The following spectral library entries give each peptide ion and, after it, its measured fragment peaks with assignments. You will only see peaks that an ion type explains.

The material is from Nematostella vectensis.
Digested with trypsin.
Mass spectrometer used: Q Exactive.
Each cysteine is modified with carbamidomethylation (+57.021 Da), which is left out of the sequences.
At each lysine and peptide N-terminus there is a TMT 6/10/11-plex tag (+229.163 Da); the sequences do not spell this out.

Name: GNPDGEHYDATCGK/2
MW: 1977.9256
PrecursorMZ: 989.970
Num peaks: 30
230.170 100 intact tag
259.196 6 a1
287.191 25 b1
324.130 4 int GEH
373.239 32 a2
376.275 20 y1
401.234 67 b2
433.296 33 y2
498.286 11 b3
536.209 5 int PDGEH
593.326 26 y3
613.312 82 b4
670.333 9 b5
694.373 22 y4
765.410 67 y5
771.380 17 a6
789.854 7 y12++
799.376 32 b6
880.437 28 y6
908.438 9 a7
936.434 20 b7
1043.499 24 y7
1099.497 6 b8
1180.559 17 y8
1214.525 30 b9
1285.566 4 b10
1366.621 23 y10
1368.599 4 b11-H2O
1561.677 4 y12-NH3
1578.709 6 y12
Chance of being right: 99%

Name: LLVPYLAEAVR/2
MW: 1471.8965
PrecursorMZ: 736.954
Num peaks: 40
112.087 4 Imm-R-NH3
136.075 6 Imm-Y
157.107 2 y1-H2O
158.092 8 y1-NH3
171.112 3 int AV
175.118 55 y1
185.127 4 int LA
201.086 6 int AE
230.169 82 intact tag
233.127 5 int PY-CO
257.159 7 y2-NH3
261.122 9 int PY
272.123 3 int AEA
274.186 4 y2
314.169 3 int LAE
315.257 34 a1
328.195 5 y3-NH3
343.252 70 b1
345.222 23 y3
374.206 10 int PYL
428.341 12 a2
445.242 7 int PYLA
456.336 85 b2
527.409 10 a3
528.278 2 y5-NH3
545.303 4 y5
555.404 71 b3
574.284 6 int PYLAE
645.320 9 int PYLAEA
658.384 4 y6
815.518 29 b5
821.449 3 y7
901.471 7 y8-NH3
918.499 100 y8
928.603 9 b6
999.642 6 b7
1017.567 31 y9
1128.678 7 b8
1130.650 50 y10
1199.719 6 b9
Chance of being right: 99%